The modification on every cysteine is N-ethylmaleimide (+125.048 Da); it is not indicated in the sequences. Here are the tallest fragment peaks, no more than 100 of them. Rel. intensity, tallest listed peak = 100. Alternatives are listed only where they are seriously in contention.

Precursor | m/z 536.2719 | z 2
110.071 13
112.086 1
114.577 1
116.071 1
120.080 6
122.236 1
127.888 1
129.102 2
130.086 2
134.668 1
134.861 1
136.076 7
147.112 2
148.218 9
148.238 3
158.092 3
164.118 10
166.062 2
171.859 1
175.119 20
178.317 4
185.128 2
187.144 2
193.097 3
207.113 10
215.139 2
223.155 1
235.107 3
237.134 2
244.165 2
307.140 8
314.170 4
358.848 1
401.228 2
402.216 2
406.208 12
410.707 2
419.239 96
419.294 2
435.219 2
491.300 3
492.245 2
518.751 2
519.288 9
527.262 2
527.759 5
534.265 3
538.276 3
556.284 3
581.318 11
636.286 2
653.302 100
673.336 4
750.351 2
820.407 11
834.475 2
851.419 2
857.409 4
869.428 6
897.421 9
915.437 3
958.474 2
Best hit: AYFRDPFR (confidence 98%)
Formula: C51H70N14O12; Intensity explained: 68%; Neutral mass: 1070.529 Da; Specificity: one end was not made by the enzyme
What each peak is: 653.30 b5, 419.24 y3, 175.12 y1, 820.41 y6-NH3, 207.11 a2, 897.42 b7, 136.08 Imm-Y, 120.08 Imm-F, 869.43 a7, 527.76 prec-NH3^2+, 673.34 y5-NH3, 235.11 b2, 538.28 b4, 158.09 y1-NH3, 534.27 y4, 402.22 y3-NH3, 401.23 y3-H2O, 527.26 prec-H2O^2+, 410.71 y6-NH3^2+, 750.35 b6, 112.09 Imm-R-NH3

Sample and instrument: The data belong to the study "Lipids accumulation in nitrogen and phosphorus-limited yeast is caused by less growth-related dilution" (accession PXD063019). Species listed for the study: Yarrowia lipolytica and Rhodotorula toruloides. The sample: strain: IFO0880; material: cells; method: label-free data-dependent acquisition, Orbitrap Fusion Lumos. The digestion used trypsin. Peptide fragmentation: HCD.